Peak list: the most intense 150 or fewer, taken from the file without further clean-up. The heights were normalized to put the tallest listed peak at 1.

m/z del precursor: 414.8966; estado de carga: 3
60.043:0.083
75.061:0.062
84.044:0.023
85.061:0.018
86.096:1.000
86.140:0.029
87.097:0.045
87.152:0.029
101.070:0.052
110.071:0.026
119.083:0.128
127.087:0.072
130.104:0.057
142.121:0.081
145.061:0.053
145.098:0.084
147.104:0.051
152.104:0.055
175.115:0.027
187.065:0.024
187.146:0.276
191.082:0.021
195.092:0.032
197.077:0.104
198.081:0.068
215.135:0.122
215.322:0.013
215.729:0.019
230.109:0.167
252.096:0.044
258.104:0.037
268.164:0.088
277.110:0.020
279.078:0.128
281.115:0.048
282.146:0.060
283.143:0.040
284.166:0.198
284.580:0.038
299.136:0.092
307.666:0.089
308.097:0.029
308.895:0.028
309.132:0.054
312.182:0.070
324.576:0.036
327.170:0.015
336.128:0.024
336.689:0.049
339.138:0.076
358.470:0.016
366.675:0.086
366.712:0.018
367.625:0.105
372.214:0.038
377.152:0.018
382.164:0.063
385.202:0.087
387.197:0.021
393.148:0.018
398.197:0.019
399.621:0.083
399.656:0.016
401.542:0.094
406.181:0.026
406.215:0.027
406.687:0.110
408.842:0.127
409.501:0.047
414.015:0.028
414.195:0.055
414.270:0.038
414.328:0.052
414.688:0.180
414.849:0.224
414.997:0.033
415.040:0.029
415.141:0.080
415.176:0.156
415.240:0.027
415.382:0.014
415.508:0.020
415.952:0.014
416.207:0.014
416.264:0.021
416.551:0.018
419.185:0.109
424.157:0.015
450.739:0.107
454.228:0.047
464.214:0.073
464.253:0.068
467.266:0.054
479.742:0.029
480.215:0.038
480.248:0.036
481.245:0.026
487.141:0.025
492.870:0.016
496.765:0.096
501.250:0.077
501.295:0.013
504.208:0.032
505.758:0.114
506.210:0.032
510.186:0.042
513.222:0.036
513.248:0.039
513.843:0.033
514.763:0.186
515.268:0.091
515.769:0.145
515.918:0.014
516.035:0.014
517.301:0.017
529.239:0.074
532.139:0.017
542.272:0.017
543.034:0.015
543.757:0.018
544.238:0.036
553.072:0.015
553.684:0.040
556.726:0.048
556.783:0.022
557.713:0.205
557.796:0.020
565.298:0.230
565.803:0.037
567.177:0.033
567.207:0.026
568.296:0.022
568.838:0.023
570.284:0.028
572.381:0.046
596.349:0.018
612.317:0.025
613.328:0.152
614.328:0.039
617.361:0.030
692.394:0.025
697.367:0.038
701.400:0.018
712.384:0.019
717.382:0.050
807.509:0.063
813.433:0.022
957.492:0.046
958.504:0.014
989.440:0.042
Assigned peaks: y2 +HK at 284.166 | y5 +LES at 613.328 | y6 +V at 712.384 | y7 +T at 813.433 | y8(2+) +S at 450.739 | y9 +G at 957.492 | y10(2+) +A at 514.763 | y11(2+) +T at 565.298 | b2 +LT at 215.135 | y10-18(2+) at 505.758 | y11-17(2+) at 556.783 | b3-18 at 268.164 | a2 at 187.146 | TAG internal at 230.109 | immonium S at 60.043 | immonium E-18 at 84.044 | immonium L/I at 86.096 | immonium H at 110.071 | y10(2+) M+1 at 515.268 | y11(2+) M+1 at 565.803 | y5 M+1 at 614.328 | y9 M+1 at 958.504
Possible sequences:
1. LTAGSTVLESHK (0.99)
Mods: none | Formula: C53H91N15O19 | Matched intensity: 33% | Cleavages seen: 8 of 11 | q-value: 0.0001 | Stretches of unproven order: L8-S10, H11-K12

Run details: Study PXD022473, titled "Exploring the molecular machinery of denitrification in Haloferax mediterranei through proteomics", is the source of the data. The specimen is from Haloferax mediterranei ATCC 33500. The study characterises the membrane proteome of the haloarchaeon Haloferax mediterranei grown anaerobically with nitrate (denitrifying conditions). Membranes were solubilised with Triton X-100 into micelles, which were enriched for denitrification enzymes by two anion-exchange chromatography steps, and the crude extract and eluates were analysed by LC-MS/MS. Digestion was done with trypsin. Fragmentation = CID.